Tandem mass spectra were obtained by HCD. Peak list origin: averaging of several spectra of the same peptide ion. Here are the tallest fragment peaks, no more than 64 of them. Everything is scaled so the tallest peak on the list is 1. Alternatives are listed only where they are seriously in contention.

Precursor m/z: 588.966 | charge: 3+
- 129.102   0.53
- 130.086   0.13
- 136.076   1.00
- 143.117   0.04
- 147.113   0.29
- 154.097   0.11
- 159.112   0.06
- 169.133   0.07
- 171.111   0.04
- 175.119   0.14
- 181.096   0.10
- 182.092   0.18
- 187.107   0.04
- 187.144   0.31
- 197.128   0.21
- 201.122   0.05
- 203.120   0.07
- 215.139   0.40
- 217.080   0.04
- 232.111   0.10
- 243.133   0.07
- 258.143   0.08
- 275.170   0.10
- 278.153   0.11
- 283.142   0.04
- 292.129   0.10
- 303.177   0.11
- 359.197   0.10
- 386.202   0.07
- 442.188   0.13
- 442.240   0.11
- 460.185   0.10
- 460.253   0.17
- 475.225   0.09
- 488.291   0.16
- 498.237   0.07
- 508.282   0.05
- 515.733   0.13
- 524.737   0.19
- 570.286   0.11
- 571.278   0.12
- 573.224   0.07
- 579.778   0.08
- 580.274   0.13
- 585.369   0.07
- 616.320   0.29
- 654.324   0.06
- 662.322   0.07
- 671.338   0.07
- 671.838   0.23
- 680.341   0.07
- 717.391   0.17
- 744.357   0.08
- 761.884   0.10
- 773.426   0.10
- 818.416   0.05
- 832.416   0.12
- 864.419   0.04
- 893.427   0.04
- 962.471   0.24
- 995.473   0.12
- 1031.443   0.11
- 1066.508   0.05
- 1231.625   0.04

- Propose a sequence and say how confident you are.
  * ELYQSEGGKGVEPLMK (very high)

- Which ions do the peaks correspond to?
  136.08 (imm(Y)), 129.10 (y(1)-H2O), 215.14 (a(2)), 147.11 (y(1)), 616.32 (y(12) 2+), 671.84 (y(13)-NH3 2+), 488.29 (y(4)), 130.09 (y(1)-NH3), 278.15 (y(2)), 292.13 (internal-YQ), 761.88 (y(14) 2+), 773.43 (y(7)), 744.36 (b(14) 2+), 680.34 (y(13) 2+), 671.34 (y(13)-H2O 2+), 243.13 (b(2)), 818.42 (y(15) 2+), 508.28 (y(10) 2+), 1231.63 (y(12)), 217.08 (internal-SE)

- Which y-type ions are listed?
  y1, y2, y4, y7, y10, y12, y13, y14 and y15.

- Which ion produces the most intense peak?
  That peak, m/z 136.076, is imm(Y): the immonium ion of tyrosine.

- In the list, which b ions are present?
  b2 and b14.

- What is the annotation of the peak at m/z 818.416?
  m/z 818.416 corresponds to y(15) 2+, i.e. the last 15 residues (LYQSEGGKGVEPLMK), charge 2+.